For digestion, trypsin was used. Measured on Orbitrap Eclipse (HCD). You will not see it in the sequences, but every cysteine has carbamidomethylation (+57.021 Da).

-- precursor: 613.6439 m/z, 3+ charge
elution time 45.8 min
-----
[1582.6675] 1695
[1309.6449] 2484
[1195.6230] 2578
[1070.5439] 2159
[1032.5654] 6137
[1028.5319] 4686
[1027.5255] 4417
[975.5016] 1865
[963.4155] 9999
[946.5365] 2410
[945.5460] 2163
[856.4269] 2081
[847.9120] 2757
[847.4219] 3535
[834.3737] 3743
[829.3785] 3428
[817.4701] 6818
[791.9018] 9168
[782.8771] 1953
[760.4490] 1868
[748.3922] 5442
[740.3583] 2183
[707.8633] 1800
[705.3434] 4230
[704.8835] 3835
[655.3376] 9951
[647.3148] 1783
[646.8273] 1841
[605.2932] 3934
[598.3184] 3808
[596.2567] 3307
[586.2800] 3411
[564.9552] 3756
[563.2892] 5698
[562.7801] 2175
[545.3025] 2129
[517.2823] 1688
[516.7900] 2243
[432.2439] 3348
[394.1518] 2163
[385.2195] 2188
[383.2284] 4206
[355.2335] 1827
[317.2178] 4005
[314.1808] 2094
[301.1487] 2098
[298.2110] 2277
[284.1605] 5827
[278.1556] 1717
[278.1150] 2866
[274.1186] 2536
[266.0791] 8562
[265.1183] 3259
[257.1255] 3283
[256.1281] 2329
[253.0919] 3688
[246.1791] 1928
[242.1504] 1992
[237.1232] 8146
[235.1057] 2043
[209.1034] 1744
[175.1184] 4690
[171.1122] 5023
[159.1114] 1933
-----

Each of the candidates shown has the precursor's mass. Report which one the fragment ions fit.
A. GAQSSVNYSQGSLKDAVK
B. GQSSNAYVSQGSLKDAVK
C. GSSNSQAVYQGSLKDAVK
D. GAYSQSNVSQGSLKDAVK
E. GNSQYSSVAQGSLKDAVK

A fits best. b and y ion matches: 16 for A, 9 for B, 7 for C, 9 for D and 7 for E.

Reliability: 0.99
Assigned peaks: 246.1791 (y2), 317.2178 (y3), 159.1114 (y3 2+), 432.2439 (y4), 760.4490 (y7), 817.4701 (y8), 945.5460 (y9), 1032.5654 (y10), 516.7900 (y10 2+), 1195.6230 (y11), 598.3184 (y11 2+), 655.3376 (y12 2+), 704.8835 (y13 2+), 748.3922 (y14 2+), 791.9018 (y15 2+), 257.1255 (b3), 646.8273 (y12-NH3 2+), 847.4219 (y16-NH3 2+), 301.1487 (int SVN)